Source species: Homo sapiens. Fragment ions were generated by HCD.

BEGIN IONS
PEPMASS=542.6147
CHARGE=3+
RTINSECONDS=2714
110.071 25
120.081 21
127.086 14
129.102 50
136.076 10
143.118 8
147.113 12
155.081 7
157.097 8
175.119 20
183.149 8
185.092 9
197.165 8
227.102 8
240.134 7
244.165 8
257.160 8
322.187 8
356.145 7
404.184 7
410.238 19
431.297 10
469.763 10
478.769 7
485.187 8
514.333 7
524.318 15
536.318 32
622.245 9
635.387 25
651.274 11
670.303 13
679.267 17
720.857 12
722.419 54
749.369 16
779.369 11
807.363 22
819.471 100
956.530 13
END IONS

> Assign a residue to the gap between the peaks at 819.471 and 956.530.
The residue mass of histidine (H) is 137.059, which matches the gap of 137.059.

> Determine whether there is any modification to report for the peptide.
No, none to report.

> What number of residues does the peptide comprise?
14 residues.

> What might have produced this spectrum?
KGPEEEHPSVTLFR [firm]

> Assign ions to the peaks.
110.071: immonium H
120.081: immonium F
127.086: GP-CO internal
155.081: GP internal
157.097: PS-CO internal
175.119: y1
185.092: PS internal
227.102: PE internal
322.187: y2
356.145: PEE internal
404.184: b7²⁺
410.238: y7²⁺
469.763: y8-H2O²⁺
478.769: y8²⁺
485.187: PEEE internal
536.318: y4
622.245: PEEEH internal
635.387: y5
670.303: b6
720.857: y12²⁺
722.419: y6
749.369: y13²⁺
779.369: a7
807.363: b7
819.471: y7
956.530: y8